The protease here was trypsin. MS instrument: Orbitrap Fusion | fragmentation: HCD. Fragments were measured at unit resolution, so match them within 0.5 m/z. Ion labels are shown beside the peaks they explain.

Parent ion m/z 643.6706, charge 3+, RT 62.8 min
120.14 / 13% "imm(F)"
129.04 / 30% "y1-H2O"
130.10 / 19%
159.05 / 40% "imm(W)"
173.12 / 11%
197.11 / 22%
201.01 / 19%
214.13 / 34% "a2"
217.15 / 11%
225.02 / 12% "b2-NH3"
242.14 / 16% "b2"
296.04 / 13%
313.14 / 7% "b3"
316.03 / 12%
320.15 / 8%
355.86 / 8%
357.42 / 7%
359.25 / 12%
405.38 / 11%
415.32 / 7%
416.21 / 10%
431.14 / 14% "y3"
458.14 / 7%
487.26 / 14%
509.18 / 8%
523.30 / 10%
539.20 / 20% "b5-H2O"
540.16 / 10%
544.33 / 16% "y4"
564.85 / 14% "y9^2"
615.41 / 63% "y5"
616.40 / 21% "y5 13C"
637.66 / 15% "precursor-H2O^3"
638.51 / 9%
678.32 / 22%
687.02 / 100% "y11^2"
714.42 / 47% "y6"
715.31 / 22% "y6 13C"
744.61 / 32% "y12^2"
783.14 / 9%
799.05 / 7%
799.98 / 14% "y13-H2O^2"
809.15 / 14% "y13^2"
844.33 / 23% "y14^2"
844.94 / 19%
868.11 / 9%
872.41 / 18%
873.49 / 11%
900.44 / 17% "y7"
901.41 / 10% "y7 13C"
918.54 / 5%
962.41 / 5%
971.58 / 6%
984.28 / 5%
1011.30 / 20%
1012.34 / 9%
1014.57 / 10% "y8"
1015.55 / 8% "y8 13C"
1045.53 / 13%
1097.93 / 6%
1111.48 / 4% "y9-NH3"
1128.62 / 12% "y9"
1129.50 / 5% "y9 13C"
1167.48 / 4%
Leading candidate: QLAEDPFNNWVALNK[Acetyl]K, 75%; else QLAEDPFNNWVALNKK[Acetyl], 10%; else other, 15%